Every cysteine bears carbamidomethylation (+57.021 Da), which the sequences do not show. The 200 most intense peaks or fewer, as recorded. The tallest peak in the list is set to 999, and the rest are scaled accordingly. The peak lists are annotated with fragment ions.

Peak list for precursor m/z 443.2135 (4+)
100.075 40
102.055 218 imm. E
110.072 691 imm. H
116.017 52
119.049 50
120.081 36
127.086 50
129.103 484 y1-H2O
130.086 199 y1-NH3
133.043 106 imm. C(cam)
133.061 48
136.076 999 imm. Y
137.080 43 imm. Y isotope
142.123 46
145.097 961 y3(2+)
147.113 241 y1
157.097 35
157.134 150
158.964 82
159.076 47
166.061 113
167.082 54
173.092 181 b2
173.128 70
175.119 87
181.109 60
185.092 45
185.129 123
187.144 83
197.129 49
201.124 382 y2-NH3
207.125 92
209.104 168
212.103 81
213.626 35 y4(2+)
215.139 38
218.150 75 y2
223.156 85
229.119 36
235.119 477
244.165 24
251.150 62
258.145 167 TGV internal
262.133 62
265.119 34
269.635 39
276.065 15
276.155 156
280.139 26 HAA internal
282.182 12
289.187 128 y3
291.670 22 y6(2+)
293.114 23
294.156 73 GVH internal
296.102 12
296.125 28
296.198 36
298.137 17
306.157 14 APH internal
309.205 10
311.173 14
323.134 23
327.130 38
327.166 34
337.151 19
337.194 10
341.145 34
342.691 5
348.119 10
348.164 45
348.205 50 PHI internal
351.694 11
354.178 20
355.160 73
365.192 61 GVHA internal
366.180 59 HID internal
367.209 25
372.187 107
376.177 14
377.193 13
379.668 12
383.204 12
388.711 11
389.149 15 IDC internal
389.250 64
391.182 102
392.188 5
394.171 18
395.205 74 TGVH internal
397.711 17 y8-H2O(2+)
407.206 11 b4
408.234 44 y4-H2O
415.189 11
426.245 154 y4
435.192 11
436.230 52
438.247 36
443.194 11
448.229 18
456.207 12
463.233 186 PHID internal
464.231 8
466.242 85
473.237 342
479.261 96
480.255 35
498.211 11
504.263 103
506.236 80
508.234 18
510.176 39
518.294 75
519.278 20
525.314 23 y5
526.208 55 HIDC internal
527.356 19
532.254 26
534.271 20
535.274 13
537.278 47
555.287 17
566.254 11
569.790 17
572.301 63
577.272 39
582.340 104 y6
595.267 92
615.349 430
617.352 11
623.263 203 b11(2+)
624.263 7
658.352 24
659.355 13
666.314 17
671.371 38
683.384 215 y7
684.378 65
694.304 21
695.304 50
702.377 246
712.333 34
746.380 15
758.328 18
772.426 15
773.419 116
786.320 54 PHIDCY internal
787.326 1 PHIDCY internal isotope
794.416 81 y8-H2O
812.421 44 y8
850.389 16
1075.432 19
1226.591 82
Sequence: TAPHIDCYETGVHAAK
Assignment confidence: high, 99%
Molecular formula: C76H116N22O25S; Explained intensity: 51%; Cleavages seen: 10 of 15; Neutral mass: 1768.825 Da; Order not shown by the fragments: T1-A2, P3-H4, I5-Y8
Likely interfering peptide: LASPETIR, charge 2, m/z 443.76; its peaks: y1 175.119, b2 185.129, y3 389.250, y4 518.294, y5 615.349, y6 702.377, y7 773.419

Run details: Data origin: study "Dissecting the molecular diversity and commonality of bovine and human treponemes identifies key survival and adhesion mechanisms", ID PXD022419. The sample: material: cell pellet. The digesting enzyme was trypsin. What were the spectra measured on? Q Exactive.